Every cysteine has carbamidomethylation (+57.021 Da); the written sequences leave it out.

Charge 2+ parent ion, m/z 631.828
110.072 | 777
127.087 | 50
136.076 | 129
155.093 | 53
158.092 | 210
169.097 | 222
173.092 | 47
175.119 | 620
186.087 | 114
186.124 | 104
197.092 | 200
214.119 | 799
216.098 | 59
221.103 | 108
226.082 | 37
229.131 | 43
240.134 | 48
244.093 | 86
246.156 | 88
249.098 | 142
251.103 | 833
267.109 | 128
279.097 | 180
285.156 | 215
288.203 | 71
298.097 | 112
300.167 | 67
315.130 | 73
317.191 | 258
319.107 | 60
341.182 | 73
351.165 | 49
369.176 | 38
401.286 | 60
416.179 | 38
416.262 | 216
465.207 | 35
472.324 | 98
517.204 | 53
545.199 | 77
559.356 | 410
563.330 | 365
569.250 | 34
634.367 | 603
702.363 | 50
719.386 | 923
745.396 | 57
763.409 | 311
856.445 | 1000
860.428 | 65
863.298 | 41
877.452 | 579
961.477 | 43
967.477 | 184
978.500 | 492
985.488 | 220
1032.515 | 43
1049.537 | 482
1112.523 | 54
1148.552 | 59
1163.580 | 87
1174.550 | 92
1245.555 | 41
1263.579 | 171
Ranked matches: {"VNATNEAFVAAR": "very strong"}
Elemental formula: C54H87N17O18
Share of listed intensity explained: 49%
Cleavages seen: 11 of 11
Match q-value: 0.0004
Neutral mass: 1261.641 Da
Residues whose order the peaks leave open: none
Assignments: 214.12 b2, 175.12 y1, 634.37 y6, 877.45 y8, 978.50 y9, 1049.54 y10, 563.33 y5, 763.41 y7, 317.19 y3, 416.26 y4, 285.16 b3, 158.09 y1-NH3, 197.09 b2-NH3, 186.09 int. NA, 186.12 a2, 246.16 y2, 1163.58 y11, 244.09 int. NE, 315.13 int. NEA, 300.17 y3-NH3, 860.43 y8-NH3, 216.10 int. TN, 745.40 y7-H2O, 173.09 int. AT, 1032.52 y10-NH3, 229.13 y2-NH3, 961.48 y9-NH3, 416.18 int. ATNE, 369.18 b4-NH3, 226.08 int. NE-H2O

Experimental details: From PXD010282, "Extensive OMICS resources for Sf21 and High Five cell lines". The study's record names Spodoptera frugiperda and Trichoplusia ni. Sample details: strain: Sf21; material: cells; extract: tryptic peptides, high pH reversed-phase prefractionated; method: MaxQuant Andromeda peak list, HCD FTMS. For digestion, trypsin was used. Where isotope peaks gave a fragment's charge, it was converted to its singly charged m/z.